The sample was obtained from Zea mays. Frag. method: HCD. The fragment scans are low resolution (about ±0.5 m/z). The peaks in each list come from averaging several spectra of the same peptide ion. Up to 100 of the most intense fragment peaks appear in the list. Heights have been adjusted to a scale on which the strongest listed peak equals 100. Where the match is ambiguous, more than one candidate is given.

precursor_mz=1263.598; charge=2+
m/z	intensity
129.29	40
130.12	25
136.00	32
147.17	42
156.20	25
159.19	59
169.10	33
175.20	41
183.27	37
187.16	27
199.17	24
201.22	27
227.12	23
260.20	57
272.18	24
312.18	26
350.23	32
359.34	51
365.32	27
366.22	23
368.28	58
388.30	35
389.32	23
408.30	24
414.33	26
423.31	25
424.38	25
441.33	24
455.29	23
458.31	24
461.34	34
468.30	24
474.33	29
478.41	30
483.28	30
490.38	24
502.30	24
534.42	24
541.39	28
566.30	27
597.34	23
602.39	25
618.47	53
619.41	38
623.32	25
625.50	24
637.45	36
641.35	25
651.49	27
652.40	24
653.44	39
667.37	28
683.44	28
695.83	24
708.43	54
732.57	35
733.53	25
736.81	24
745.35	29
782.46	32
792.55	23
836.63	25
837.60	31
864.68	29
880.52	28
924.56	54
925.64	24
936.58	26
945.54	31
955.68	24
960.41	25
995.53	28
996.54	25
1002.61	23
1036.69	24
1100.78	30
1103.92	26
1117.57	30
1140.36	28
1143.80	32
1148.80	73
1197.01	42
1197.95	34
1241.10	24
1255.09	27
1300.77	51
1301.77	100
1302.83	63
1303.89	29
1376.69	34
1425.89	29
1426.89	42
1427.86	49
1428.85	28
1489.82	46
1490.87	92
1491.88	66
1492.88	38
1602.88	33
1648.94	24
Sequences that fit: {"MVHN(+0.98)GIEYGDMQLISEAYDVLK": 0.99}
Mods: deamidation on N4; Formula: C111H172N26O37S2; Share of listed intensity explained: 27%; Cleavages seen: 18 of 21
Peaks accounted for: 136.00 -> Imm-Y, 147.17 -> y1+, 260.20 -> y2+, 350.23 -> b3-H2O+, 359.34 -> y3+, 368.28 -> b3+, 455.29 -> a4+, 474.33 -> y4+, 483.28 -> b4+, 637.45 -> y5+, 653.44 -> b6+, 708.43 -> y6+, 782.46 -> b7+, 837.60 -> y7+, 924.56 -> y8+, 925.64 -> y8+ 13C, 945.54 -> b8+, 1002.61 -> b9+, 1117.57 -> b10+, 1148.80 -> y20++, 1376.69 -> b12+, 1489.82 -> b13+, 1602.88 -> b14+